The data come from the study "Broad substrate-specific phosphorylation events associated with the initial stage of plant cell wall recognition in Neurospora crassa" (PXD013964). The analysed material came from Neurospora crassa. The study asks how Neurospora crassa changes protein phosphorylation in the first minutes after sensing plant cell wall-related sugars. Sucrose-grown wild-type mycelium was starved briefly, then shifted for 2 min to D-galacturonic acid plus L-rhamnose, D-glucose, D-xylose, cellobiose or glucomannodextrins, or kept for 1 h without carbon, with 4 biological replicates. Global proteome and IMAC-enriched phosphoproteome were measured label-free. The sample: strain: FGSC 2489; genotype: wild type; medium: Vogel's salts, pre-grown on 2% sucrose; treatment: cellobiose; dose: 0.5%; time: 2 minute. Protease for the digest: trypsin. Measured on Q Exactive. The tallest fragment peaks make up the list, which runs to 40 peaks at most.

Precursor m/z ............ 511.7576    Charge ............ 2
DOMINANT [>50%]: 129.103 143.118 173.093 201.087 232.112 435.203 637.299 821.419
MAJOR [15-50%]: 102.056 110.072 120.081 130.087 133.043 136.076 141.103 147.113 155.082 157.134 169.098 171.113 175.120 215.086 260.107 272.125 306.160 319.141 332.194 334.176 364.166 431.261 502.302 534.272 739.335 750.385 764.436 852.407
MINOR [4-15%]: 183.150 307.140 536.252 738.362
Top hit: AVNGFVAGC(cam)K
Reliability: 0.99
Modifications: carbamidomethylation on C9
Monoisotopic mass: 1021.5015 Da
Error: -0.8 ppm
Intensity explained: 34%
Bonds covered: 6 of 9
Species: Neurospora crassa
Residues the ladder does not order: A1-V2, G4-F5, G8-C9
Assigned peaks: 143.118: a2+, 129.103: y1-H2O+, 435.203: y4+, 364.166: y3+, 147.113: y1+, 171.113: b2+, 120.081: imm(F), 133.043: imm(C(cam)), 534.272: y5+, 319.141: int. NGF, 852.407: y8+, 130.087: y1-NH3+, 738.362: y7+